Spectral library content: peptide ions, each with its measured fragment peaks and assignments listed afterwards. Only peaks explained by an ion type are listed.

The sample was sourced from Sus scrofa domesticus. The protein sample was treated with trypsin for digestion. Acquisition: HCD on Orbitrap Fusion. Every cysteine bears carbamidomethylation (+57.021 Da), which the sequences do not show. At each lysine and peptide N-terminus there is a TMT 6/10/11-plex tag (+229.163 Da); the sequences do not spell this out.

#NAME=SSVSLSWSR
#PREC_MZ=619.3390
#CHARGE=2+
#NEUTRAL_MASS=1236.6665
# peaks
{158.092, 128} <y1-NH3+>
{159.091, 396} <immonium W>
{175.119, 546} <y1+>
{230.170, 999} <cleaved tag>
{245.124, 146} <y2-NH3+>
{289.207, 66} <a1+>
{317.202, 106} <b1+>
{404.234, 108} <b2+>
{475.308, 53} <a3+>
{503.303, 149} <b3+>
{572.323, 60} <b4-H2O+>
{590.334, 279} <b4+>
{610.334, 116} <precursor-H2O++>
{610.836, 136} <precursor-H2O++ isotope>
{703.419, 206} <b5+>
{735.379, 104} <y6+>
{772.440, 111} <b6-H2O+>
{790.450, 345} <b6+>
{921.478, 116} <y8+>
{958.520, 49} <b7-H2O+>
Probability correct: 99%

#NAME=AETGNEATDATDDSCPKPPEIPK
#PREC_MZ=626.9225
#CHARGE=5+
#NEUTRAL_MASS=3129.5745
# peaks
{102.055, 100} <immonium E>
{133.043, 78} <immonium C(cam)>
{173.092, 47} <int AT>
{195.113, 67} <int PP>
{217.082, 105} <int TD>
{227.102, 107} <int PE>
{230.170, 796} <cleaved tag>
{237.168, 310} <y2++>
{270.108, 74} <int ETG-H2O>
{288.119, 59} <int ETG>
{301.207, 52} <b1+>
{324.155, 202} <int PPE>
{376.275, 522} <y1+>
{430.249, 140} <b2+>
{437.239, 83} <int PPEI>
{455.284, 117} <y6++>
{455.318, 217} <y2-H2O+>
{473.328, 999} <y2+>
{513.288, 54} <b3-H2O+>
{531.297, 126} <b3+>
{570.308, 61} <b4-H2O+>
{586.412, 57} <y3+>
{588.318, 220} <b4+>
{615.348, 59} <int CPK>
{674.369, 64} <a5+>
{682.438, 173} <y8++>
{702.362, 416} <b5+>
{778.463, 71} <int PKPPE>
{803.410, 67} <a6+>
{812.506, 95} <y5+>
{831.402, 295} <b6+>
{891.547, 44} <y6-H2O+>
{902.438, 123} <b7+>
{909.557, 228} <y6+>
{1118.513, 39} <b9+>
Probability correct: 99%

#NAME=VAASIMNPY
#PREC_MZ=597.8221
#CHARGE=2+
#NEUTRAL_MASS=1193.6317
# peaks
{104.053, 79} <immonium M>
{136.076, 74} <immonium Y>
{182.081, 30} <y1+>
{184.108, 19} <int NP-CO>
{201.123, 23} <int SI>
{212.102, 20} <int NP>
{230.170, 320} <cleaved tag>
{246.091, 32} <int MN>
{279.134, 999} <y2+>
{301.244, 144} <a1+>
{329.239, 237} <b1+>
{372.281, 27} <a2+>
{376.151, 27} <y3-NH3+>
{393.177, 20} <y3+>
{400.276, 229} <b2+>
{443.318, 37} <a3+>
{471.313, 330} <b3+>
{530.350, 76} <a4+>
{540.335, 259} <b4-H2O+>
{558.345, 945} <b4+>
{643.434, 180} <a5+>
{653.419, 257} <b5-H2O+>
{671.429, 544} <b5+>
{774.475, 29} <a6+>
{802.469, 313} <b6+>
{888.517, 48} <a7+>
{916.512, 181} <b7+>
Probability correct: 99%